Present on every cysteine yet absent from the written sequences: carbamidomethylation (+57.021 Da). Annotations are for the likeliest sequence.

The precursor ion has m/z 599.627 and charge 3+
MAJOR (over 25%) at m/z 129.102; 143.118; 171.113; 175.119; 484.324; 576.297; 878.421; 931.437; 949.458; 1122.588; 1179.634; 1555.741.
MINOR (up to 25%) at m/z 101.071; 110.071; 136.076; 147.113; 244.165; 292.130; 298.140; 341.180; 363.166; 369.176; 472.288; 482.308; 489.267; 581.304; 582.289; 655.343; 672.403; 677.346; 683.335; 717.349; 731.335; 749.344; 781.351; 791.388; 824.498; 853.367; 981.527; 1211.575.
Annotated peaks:
147.113,y1 +K
244.165,y2 +P
489.267,y5 +GST
576.297,y6 +S
677.346,y7 +T
791.388,y8 +N
878.421,y9 +S
949.458,y10 +A
749.344,b7
129.102,y1-H2O
298.140,b3-H2O
369.176,b4-H2O
731.335,b7-H2O
363.166,internal AYQ
101.071,Q immonium
136.076,Y immonium
Peptide matches:
#1 ESVAYQAVASNTSGSTPK [confident]
PTMs: none
Matched intensity: 43%
Backbone bonds with an ion: 9 of 17
Precursor neutral mass: 1795.859 Da
Residues whose order the peaks leave open: E1-A7, G14-T16

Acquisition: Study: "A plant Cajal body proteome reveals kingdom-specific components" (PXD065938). Species sampled: Nicotiana benthamiana. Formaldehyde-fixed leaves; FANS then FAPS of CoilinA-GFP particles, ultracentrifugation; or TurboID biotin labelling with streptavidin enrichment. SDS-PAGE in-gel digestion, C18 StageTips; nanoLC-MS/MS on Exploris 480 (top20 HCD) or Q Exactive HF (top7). Proteolysis: trypsin. Multiply charged fragments may be listed at their singly charged m/z, since the data were charge-deconvoluted.